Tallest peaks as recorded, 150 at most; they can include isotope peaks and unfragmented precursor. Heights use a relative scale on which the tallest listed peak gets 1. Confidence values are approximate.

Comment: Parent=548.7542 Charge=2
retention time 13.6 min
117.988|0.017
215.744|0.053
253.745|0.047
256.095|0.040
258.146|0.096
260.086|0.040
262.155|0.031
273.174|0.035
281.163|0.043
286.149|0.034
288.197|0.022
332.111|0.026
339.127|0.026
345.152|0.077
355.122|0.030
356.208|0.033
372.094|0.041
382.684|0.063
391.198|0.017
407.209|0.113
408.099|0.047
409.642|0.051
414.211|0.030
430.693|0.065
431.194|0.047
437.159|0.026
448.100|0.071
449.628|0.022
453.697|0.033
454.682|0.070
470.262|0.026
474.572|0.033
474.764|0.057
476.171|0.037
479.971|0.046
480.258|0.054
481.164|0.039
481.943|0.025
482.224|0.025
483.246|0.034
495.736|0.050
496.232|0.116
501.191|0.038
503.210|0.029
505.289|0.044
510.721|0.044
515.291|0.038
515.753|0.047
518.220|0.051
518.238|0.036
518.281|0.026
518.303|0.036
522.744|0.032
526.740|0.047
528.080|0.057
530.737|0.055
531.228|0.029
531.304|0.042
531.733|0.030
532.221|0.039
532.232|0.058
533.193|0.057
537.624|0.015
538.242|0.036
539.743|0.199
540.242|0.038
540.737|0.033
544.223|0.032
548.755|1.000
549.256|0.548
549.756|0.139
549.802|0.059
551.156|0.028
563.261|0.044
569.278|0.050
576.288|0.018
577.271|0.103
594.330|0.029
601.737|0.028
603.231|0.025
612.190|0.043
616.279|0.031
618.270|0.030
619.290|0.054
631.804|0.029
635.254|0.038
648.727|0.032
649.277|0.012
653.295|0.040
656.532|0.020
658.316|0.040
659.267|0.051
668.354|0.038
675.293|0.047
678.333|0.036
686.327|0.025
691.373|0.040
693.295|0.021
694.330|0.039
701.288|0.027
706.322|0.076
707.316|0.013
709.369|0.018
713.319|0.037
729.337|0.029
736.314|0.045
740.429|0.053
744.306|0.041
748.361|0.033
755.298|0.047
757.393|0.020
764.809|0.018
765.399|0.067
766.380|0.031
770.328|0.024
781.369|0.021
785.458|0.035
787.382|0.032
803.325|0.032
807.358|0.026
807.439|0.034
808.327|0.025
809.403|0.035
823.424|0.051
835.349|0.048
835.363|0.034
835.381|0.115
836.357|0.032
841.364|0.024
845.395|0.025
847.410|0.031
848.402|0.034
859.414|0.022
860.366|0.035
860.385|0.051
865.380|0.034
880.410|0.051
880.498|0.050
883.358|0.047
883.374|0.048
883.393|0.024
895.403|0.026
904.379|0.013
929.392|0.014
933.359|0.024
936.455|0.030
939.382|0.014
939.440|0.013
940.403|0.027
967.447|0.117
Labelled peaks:
| m/z | ion |
|---|---|
| 262.155 | y2 |
| 391.198 | y3 |
| 635.254 | y5 |
| 736.314 | y6 |
| 883.374 | y7 |
| 577.271 | b4 |
| 706.322 | b5 |
| 835.363 | b6 |
| 503.210 | y4-NH3 |
| 865.380 | y7-H2O |
| 345.152 | b5-NH3 2+ |
| 904.379 | b7-H2O |
| 539.743 | precursor-H2O 2+ |
| 548.755 | precursor 2+ |
| 540.242 | precursor-H2O 2+ 13C |
| 549.256 | precursor 2+ 13C |
| 549.756 | precursor 2+ 13C2 |
Best hit: (cam)-RFTDEESR
Estimated probability: 30%
Next best: none
Precursor neutral mass: 1095.494 Da

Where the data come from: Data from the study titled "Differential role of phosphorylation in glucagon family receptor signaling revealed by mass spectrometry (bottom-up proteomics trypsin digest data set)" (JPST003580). Sample from Homo sapiens. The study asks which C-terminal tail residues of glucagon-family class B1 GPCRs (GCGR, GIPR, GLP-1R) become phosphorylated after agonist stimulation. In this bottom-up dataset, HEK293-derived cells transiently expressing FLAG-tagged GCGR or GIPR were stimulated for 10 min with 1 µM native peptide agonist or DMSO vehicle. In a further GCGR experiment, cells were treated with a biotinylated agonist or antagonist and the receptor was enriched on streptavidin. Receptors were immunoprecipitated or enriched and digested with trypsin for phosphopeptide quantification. Proteins were digested with trypsin.